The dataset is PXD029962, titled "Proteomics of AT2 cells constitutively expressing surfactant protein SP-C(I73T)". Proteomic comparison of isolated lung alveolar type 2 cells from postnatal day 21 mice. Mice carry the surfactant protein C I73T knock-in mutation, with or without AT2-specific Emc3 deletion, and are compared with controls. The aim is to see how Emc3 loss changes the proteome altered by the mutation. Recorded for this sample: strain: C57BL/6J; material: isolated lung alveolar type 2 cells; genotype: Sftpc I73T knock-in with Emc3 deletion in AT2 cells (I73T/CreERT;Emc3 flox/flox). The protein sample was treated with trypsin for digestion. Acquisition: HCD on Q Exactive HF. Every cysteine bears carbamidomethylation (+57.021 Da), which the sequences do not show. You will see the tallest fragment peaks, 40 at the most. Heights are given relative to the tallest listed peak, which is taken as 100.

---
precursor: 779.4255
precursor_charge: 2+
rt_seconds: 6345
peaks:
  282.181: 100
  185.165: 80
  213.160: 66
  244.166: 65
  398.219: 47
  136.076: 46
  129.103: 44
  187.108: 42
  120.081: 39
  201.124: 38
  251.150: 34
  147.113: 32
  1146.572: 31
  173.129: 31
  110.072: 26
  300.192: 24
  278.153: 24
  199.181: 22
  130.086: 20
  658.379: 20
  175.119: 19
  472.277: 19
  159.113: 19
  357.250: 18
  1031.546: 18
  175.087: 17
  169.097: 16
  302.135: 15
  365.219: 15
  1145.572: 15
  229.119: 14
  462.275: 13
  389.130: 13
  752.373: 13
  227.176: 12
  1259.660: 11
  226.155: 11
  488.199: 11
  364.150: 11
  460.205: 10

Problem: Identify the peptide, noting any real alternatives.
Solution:
  VSLLDGTDVSVDLPK - 99%

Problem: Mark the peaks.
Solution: 147.113 = y1, 244.166 = y2, 357.250 = y3, 472.277 = y4, 658.379 = y6, 1145.572 = y11, 187.108 = b2, 300.192 = b3, 129.103 = y1-H2O, 130.086 = y1-NH3, 226.155 = y2-H2O, 169.097 = b2-H2O, 282.181 = b3-H2O, 159.113 = a2, 302.135 = int. DVS, 389.130 = int. DGTD

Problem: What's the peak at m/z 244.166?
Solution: For m/z 244.166, the assignment is y2: the last 2 residues (PK), charge 1+.

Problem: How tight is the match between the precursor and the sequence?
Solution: The error is +4.3 ppm relative to the theoretical m/z of 779.4222.

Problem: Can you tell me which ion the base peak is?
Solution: The peak at m/z 282.181 belongs to b3-H2O, i.e. the first 3 residues (VSL), charge 1+ after loss of water.

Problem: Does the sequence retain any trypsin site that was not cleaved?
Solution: No missed cleavages.